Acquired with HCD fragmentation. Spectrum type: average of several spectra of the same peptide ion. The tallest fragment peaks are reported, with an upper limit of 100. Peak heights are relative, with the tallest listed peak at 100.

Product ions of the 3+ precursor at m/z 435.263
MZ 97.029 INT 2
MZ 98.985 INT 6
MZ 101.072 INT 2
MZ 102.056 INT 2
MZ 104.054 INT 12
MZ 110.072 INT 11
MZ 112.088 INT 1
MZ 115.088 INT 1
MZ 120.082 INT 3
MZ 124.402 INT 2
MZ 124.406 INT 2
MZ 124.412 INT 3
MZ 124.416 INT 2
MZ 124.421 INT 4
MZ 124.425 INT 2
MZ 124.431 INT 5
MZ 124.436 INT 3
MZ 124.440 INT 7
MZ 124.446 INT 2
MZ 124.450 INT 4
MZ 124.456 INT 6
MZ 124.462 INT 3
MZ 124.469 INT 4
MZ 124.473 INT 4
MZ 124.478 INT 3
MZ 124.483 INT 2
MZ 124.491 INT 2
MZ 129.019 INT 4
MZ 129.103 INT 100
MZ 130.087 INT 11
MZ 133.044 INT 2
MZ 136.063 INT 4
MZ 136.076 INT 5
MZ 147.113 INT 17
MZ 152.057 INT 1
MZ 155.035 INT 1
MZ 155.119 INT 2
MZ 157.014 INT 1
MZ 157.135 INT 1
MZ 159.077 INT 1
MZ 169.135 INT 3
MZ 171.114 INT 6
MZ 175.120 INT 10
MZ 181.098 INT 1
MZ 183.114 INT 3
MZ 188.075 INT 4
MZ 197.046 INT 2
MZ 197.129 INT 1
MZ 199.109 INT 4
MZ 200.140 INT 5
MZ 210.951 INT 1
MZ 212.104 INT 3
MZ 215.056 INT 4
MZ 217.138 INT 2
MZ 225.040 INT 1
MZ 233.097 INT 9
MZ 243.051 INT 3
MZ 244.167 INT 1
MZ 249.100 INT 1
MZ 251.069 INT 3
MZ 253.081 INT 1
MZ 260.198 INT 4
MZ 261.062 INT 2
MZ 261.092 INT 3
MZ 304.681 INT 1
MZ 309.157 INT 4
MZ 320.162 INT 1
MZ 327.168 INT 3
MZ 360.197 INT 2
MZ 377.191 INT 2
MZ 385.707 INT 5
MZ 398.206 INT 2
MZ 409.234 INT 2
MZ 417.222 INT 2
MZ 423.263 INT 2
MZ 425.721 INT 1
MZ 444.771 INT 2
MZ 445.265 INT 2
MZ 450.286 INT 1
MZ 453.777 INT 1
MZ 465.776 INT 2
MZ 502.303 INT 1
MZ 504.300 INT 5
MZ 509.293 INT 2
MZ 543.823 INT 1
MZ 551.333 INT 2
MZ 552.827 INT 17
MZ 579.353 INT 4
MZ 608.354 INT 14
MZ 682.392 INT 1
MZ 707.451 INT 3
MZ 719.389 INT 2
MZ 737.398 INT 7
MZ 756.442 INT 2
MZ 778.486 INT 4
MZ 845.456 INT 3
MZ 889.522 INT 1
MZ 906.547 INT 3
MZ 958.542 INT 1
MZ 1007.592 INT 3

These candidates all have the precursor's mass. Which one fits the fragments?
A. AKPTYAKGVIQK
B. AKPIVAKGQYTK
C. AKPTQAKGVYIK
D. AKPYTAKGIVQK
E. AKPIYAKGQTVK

It is C, AKPTQAKGVYIK.

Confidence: 99%
Interpreted peaks: 101.072 Q immonium, 129.103 y1-H2O, 130.087 y1-NH3, 136.076 Y immonium, 147.113 y1, 183.114 b2-NH3, 200.140 b2, 260.198 y2, 309.157 int PTQ-H2O, 320.162 int GVY, 327.168 int PTQ, 398.206 int PTQA, 423.263 y3, 445.265 y8-NH3++, 453.777 y8++, 504.300 y9++, 543.823 y10-H2O++, 552.827 y10++, 579.353 y5, 707.451 y6, 778.486 y7, 889.522 y8-NH3, 906.547 y8, 1007.592 y9